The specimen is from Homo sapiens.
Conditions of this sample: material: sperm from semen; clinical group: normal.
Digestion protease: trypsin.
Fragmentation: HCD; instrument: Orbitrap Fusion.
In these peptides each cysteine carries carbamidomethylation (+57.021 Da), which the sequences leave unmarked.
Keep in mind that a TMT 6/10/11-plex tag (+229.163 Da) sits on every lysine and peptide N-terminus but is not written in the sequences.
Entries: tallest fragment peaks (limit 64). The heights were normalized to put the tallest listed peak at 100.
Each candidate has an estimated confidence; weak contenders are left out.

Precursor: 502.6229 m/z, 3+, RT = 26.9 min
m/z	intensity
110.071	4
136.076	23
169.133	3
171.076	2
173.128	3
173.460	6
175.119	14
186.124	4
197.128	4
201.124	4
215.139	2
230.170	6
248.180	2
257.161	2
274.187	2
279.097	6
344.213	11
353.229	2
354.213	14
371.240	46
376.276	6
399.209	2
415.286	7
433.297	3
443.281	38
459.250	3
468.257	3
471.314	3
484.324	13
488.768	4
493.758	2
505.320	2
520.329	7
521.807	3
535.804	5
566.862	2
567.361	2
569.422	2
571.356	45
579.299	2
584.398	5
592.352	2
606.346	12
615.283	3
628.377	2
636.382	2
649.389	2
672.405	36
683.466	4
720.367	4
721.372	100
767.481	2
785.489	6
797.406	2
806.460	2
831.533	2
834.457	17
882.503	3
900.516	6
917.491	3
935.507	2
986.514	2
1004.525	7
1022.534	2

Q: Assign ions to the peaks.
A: 175.119 is y1+ +R | 274.187 is y2+ +V | 371.240 is y3+ +P | 186.124 is y3++ | 484.324 is y4+ +I | 571.356 is y5+ +S | 672.405 is y6+ +T | 785.489 is y7+ +L | 900.516 is y8+ +D | 344.213 is b1+ +N | 443.281 is b2+ +V | 606.346 is b3+ +Y | 721.372 is b4+ +D | 834.457 is b5+ +L | 935.507 is b6+ +T | 1022.534 is b7+ +S | 257.161 is y2-NH3+ | 353.229 is y3-H2O+ | 354.213 is y3-NH3+ | 767.481 is y7-H2O+ | 882.503 is y8-H2O+ | 917.491 is b6-H2O+ | 1004.525 is b7-H2O+ | 415.286 is a2+ | 806.460 is a5+ | 169.133 is internal PV-CO | 173.128 is internal SI-CO | 197.128 is internal PV | 201.124 is internal SI | 215.139 is internal LT | 279.097 is internal YD | 136.076 is immonium Y | 230.170 is intact tag

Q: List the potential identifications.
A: NVYDLTSIPVR
Confidence in the match: 99%
Runners-up: nothing close

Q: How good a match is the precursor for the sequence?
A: The m/z should be 502.6224 in theory, so the error is +1.1 ppm.

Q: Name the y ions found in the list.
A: y1, y2, y3, y4, y5, y6, y7 and y8.

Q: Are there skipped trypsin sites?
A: None were missed.